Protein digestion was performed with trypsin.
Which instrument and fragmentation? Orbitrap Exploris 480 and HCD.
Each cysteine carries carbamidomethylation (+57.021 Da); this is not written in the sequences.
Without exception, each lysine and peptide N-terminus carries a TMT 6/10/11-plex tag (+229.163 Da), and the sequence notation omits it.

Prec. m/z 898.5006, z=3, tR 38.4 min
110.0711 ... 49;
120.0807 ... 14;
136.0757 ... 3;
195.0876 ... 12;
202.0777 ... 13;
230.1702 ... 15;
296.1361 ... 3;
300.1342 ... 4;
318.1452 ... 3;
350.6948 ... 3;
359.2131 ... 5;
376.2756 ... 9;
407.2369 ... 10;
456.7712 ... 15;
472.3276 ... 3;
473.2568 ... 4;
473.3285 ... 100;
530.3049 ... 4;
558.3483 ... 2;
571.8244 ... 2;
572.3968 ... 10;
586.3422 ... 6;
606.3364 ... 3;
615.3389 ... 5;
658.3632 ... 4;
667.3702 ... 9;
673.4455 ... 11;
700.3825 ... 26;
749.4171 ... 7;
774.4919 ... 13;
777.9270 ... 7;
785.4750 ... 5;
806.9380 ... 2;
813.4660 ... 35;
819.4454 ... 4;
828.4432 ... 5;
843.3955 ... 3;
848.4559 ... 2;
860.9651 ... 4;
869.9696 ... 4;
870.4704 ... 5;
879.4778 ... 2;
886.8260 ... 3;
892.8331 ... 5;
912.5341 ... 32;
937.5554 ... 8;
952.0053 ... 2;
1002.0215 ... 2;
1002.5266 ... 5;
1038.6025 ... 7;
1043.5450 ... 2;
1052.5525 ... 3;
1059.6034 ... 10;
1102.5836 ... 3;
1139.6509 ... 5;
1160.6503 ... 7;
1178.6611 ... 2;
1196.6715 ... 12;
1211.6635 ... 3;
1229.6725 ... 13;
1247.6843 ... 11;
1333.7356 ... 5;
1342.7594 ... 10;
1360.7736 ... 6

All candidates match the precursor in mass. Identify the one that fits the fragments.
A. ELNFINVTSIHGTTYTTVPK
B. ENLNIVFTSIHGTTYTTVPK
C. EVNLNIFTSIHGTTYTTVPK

B, peptide ENLNIVFTSIHGTTYTTVPK. Compare the matched b and y ions: 20 for A, 24 for B and 20 for C.

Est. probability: 99%
Assigned peaks: 110.0711 imm(H); 120.0807 imm(F); 136.0757 imm(Y); 195.0876 int. HG; 230.1702 intact tag; 296.1361 int. HGT; 359.2131 b1+; 376.2756 y1+; 473.2568 b2+; 473.3285 y2+; 558.3483 a3+; 572.3968 y3+; 586.3422 b3+; 658.3632 y10-H2O++; 667.3702 y10++; 673.4455 y4+; 700.3825 b4+; 749.4171 b11++; 774.4919 y5+; 777.9270 b12++; 785.4750 a5+; 813.4660 b5+; 819.4454 b13-H2O++; 828.4432 b13++; 869.9696 b14-H2O++; 870.4704 b14-H2O++ isotope; 892.8331 parent-NH3+++; 912.5341 b6+; 937.5554 y6+; 1002.0215 b16-H2O++; 1002.5266 b16-NH3++; 1038.6025 y7+; 1052.5525 b17-H2O++; 1059.6034 b7+; 1102.5836 b18-NH3++; 1139.6509 y8+; 1160.6503 b8+; 1178.6611 y9-H2O+; 1196.6715 y9+; 1229.6725 b9-H2O+; 1247.6843 b9+; 1333.7356 y10+; 1342.7594 b10-H2O+; 1360.7736 b10+